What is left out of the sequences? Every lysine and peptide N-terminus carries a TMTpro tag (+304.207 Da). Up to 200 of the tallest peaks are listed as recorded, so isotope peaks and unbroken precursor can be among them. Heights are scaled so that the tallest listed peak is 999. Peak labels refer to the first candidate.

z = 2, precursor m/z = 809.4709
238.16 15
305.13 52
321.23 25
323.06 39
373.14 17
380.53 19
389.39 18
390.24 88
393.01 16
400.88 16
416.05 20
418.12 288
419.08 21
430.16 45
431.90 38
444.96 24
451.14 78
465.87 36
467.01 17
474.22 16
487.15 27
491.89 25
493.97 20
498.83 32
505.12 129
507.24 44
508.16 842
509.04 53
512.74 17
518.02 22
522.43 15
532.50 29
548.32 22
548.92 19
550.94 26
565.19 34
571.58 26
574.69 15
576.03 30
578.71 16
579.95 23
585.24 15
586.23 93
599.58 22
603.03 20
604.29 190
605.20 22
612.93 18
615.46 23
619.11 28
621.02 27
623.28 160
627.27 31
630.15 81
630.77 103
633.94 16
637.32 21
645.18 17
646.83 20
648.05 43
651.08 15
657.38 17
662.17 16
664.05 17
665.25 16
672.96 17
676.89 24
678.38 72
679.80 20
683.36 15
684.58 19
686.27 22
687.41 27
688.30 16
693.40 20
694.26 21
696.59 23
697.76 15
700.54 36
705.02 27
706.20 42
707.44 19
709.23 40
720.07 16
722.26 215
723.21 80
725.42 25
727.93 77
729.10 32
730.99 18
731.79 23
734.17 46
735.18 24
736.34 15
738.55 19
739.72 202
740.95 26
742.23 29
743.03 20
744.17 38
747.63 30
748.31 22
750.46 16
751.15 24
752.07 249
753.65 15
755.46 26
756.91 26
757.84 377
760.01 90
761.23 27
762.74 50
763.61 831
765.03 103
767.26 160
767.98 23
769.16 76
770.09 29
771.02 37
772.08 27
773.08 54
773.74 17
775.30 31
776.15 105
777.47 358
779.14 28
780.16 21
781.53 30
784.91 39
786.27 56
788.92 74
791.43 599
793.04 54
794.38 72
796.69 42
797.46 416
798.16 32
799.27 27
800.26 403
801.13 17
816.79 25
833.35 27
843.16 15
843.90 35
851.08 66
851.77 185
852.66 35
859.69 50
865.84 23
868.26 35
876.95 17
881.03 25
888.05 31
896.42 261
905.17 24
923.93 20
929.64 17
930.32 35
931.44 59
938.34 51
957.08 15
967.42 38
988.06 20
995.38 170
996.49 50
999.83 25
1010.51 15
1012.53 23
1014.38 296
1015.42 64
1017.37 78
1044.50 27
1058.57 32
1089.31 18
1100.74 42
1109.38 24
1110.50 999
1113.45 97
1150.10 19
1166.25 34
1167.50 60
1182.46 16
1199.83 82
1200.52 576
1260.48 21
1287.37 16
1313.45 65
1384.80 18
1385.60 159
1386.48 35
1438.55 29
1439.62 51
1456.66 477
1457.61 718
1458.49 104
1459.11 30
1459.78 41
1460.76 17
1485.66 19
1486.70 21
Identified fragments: 451.14 is y1 | 508.16 is y2 | 623.28 is y3 | 722.26 is y4 | 1014.38 is y6 | 1113.45 is y7 | 1200.52 is y8 | 418.12 is b1 | 505.12 is b2 | 604.29 is b3 | 767.26 is b4 | 896.42 is b5 | 995.38 is b6 | 1110.50 is b7 | 1167.50 is b8 | 833.35 is y5-H2O | 487.15 is b2-H2O | 586.23 is b3-H2O | 390.24 is a1 | 800.26 is p-H2O^2+ | 419.08 is b1 iso1 | 509.04 is y2 iso1 | 723.21 is y4 iso1 | 996.49 is b6 iso1 | 1015.42 is y6 iso1
Candidate: ISVYEVDGK
Confidence: very high
Mods: only the fixed ones
Calculated monoisotopic mass: 1616.9271 Da
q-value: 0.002
Organism: Homo sapiens
Observed mass: 1616.927 Da
Specificity: one end was not made by the enzyme
Residues whose order the peaks leave open: none

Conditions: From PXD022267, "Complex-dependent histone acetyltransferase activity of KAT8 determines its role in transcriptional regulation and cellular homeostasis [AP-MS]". organism=Homo sapiens. Experimental condition: strain: THP-1; material: cells, anti-FLAG immunoprecipitate; treatment: anti-FLAG pull-down; mixed bait: parental, FLAG-KANSL2, FLAG-KANSL3, FLAG-KAT8. Proteolysis was carried out with trypsin. Fragment spectra were generated by CID and measured on Orbitrap Fusion Lumos. Low-resolution MS/MS; allow 0.5 m/z on fragment masses.